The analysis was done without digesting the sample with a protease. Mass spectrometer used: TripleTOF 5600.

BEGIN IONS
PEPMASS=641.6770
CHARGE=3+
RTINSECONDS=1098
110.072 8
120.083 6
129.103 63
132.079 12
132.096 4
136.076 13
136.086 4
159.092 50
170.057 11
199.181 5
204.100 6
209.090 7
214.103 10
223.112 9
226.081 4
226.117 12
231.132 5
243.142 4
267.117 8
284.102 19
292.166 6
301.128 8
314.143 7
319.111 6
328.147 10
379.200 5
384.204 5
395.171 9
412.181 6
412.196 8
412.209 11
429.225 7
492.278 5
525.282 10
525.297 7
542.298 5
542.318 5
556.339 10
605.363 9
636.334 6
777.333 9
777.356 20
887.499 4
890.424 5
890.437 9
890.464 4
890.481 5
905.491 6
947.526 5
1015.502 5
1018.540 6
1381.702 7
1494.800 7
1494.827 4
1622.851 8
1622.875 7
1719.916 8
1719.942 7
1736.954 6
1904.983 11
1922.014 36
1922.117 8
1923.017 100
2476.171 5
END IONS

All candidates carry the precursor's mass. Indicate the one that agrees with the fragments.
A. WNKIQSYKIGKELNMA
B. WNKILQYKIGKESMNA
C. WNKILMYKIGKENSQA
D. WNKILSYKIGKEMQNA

D = WNKILSYKIGKEMQNA. Matched b and y ions: 8 for A, 9 for B, 7 for C and 13 for D.

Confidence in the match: 0.99
Interpreted peaks:
| m/z | ion |
|---|---|
| 136.08 | immonium Y |
| 159.09 | immonium W |
| 204.10 | y2 |
| 284.10 | b2-17 |
| 301.13 | b2 |
| 314.14 | y3-18 |
| 379.20 | int(SYK) |
| 412.20 | b3-17 |
| 429.23 | b3 |
| 492.28 | int(LSYK) |
| 525.28 | b4-17 |
| 542.32 | b4 |
| 777.36 | y7 |
| 887.50 | b7-18 |
| 890.44 | y8 |
| 905.49 | b7 |
| 1018.54 | y9 |
| 1381.70 | y12 |
| 1494.80 | y13 |
| 1622.88 | y14 |
| 1719.92 | b14 |
| 1736.95 | y15 |
| 1923.02 | parent |